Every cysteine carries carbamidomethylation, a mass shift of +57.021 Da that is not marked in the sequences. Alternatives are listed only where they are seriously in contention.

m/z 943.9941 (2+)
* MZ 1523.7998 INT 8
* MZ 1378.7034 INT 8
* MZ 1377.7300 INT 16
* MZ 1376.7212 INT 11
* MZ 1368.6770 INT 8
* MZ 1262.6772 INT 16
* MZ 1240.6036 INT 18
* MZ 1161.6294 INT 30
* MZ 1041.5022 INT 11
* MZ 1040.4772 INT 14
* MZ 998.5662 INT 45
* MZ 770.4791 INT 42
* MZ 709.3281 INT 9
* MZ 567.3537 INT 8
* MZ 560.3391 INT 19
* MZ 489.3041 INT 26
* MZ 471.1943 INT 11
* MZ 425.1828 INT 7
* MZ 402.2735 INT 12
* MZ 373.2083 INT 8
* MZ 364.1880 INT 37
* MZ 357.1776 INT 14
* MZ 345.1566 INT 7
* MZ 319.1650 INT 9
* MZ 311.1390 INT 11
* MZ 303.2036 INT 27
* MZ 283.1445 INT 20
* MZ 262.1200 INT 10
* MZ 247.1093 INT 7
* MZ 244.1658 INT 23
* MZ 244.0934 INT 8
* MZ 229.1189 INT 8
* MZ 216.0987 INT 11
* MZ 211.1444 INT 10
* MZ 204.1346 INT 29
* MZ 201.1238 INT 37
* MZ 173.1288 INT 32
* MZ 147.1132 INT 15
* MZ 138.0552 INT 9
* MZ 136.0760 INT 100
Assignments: 147.1132 (y1), 204.1346 (y2), 303.2036 (y3), 402.2735 (y4), 489.3041 (y5), 560.3391 (y6), 770.4791 (y8), 998.5662 (y11), 1161.6294 (y12), 1262.6772 (y13), 1376.7212 (y14), 1523.7998 (y15), 201.1238 (b2), 364.1880 (b3), 709.3281 (b6-NH3), 173.1288 (a2), 211.1444 (int. PL), 216.0987 (int. NT), 262.1200 (int. FN), 283.1445 (int. YF-CO), 311.1390 (int. YF), 425.1828 (int. YFN), 567.3537 (int. PLASVV), 136.0760 (Y immonium), 1377.7300 (y14 M+1)
Call: SLYFNTYGGNPLASVVGK, probability 0.90
Formula: C87H131N21O26; Mass error: +8.6 ppm; Explained intensity: 78%; Bond coverage: 13 of 17; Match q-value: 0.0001; Observed mass: 1885.974 Da; Order not fixed by the main ion series: S1-L2, G8-N10, P11-L12

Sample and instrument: The proteins had been digested by trypsin. Fragmentation technique: HCD.